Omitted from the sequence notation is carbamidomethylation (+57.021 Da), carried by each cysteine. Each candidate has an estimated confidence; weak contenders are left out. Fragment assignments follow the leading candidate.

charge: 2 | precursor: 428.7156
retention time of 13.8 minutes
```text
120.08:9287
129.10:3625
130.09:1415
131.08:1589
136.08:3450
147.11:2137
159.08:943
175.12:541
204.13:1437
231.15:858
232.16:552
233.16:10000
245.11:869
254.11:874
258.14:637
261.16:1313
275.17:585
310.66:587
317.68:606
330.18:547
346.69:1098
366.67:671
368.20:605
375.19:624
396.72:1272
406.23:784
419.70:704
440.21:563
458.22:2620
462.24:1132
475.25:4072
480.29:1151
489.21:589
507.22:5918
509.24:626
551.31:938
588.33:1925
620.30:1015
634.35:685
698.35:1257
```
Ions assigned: 147.11 [y1 +K] | 275.17 [y2 +Q] | 551.31 [y4 +YL] | 698.35 [y5 +M(+15.99)] | 159.08 [b2 +GT] | 129.10 [y1-H2O] | 130.09 [y1-NH3] | 258.14 [y2-NH3] | 634.35 [y5-CH4SO] | 131.08 [a2] | 419.70 [p-H2O++] | 136.08 [imm(Y)]
Match: GTM(+15.99)YLQK
Estimated probability: 98%
Chemical formula: C37H61N9O12S
Monoisotopic mass: 855.4160 Da
Mass error: +0.7 ppm
Matched intensity: 26%
Bond coverage: 4 of 6
From protein: peptidylprolyl isomerase (fkb-6, O45418)

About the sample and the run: Source organism: Caenorhabditis elegans. Recorded for this sample: material: embryos; treatment: heat stress (26 °C); extract: GFP-Trap immunoprecipitation. Digestion enzyme: trypsin. Spectra were recorded on Orbitrap Exploris 480 using HCD fragmentation.